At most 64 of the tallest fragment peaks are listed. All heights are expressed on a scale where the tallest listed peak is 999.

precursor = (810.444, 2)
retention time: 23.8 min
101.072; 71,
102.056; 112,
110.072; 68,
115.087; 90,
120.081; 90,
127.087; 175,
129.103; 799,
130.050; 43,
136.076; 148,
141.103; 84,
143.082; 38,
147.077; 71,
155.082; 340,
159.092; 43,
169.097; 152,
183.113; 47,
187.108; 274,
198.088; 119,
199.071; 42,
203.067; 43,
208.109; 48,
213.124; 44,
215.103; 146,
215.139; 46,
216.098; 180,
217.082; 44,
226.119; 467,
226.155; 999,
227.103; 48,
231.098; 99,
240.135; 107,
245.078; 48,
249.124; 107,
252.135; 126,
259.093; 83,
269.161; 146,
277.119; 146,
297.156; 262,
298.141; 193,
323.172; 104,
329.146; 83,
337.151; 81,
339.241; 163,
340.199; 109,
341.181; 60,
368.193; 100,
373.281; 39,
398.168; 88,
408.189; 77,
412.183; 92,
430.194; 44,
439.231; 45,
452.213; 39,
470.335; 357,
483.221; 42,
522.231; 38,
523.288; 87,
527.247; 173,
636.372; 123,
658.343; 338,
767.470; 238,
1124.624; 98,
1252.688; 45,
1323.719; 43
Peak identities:
* 373.281 = y3 +KII
* 470.335 = y4 +P
* 767.470 = y7 +PAE
* 1124.624 = y12
* 1252.688 = y13 +Q
* 1323.719 = y14 +A
* 155.082 = b2 +GP
* 226.119 = b3 +A
* 297.156 = b4 +A
* 368.193 = b5 +A
* 208.109 = b3-H2O
* 127.087 = a2
* 269.161 = a4
* 340.199 = a5
* 198.088 = internal-GSA-H2O
* 216.098 = internal-GSA
* 240.135 = internal-PAA
* 298.141 = internal-PAE
* 339.241 = internal-PKI
* 439.231 = internal-PAAAQ
* 523.288 = internal-PAEPK
* 636.372 = internal-PAEPKI
* 101.072 = Q immonium
* 102.056 = E immonium
Likeliest peptide: GPAAAQGSAAAPAEPKII (0.90)
Molecular formula: C71H118N20O23 | Theoretical neutral mass: 1618.8679 Da | From protein: Ubiquilin-2 (UBQLN2, Q9UHD9) | Position in protein: 16-33 | Species: Homo sapiens | Order not shown by the fragments: G1-P2, G7-A11, P12-E14, K16-I18

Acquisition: Taxon: Homo sapiens. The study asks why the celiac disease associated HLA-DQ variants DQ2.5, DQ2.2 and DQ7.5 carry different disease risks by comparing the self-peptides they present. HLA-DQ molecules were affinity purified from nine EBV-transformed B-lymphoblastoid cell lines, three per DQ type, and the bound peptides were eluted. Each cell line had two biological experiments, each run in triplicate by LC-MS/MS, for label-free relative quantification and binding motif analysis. Sample conditions: strain: EBV-transformed B-lymphoblastoid cell line; material: cells; medium: RPMI with 10% fetal calf serum; extract: HLA-DQ bound peptides, anti-DQ affinity purification and acid elution; method: nano-LC C18, Q Exactive data-dependent acquisition, positive mode. Fragment ions were generated by HCD.